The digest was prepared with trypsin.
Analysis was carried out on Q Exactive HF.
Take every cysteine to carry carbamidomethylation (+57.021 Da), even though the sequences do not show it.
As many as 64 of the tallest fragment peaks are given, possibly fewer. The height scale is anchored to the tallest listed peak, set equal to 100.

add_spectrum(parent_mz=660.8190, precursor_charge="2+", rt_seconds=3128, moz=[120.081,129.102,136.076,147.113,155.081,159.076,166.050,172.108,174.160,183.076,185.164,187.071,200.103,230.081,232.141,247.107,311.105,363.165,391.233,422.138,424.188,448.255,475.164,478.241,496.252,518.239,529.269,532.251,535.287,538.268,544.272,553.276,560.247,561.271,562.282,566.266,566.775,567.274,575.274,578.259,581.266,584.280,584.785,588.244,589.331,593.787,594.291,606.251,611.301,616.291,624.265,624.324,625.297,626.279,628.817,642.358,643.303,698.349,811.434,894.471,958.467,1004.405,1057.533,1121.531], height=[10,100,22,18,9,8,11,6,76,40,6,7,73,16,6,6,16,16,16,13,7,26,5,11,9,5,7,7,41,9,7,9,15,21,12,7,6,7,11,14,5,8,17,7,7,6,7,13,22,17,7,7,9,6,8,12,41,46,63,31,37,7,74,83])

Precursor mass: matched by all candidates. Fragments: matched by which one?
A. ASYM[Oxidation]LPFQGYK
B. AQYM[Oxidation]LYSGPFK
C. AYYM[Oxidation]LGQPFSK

It's B: AQYM[Oxidation]LYSGPFK.

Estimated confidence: 0.99
Explained peaks:
- 120.081: imm F
- 129.102: y1-H2O
- 136.076: imm Y
- 147.113: y1
- 155.081: int GP
- 172.108: a2
- 183.076: b2-NH3
- 200.103: b2
- 311.105: int YM[Oxidation]
- 363.165: b3
- 391.233: y3
- 424.188: int YM[Oxidation]L
- 448.255: y4
- 529.269: y9-CH4SO²⁺
- 535.287: y5
- 561.271: y9²⁺
- 616.291: y10-H2O²⁺
- 625.297: y10²⁺
- 628.817: parent-CH4SO²⁺
- 698.349: y6
- 811.434: y7
- 894.471: y8-CH4SO
- 958.467: y8
- 1057.533: y9-CH4SO
- 1121.531: y9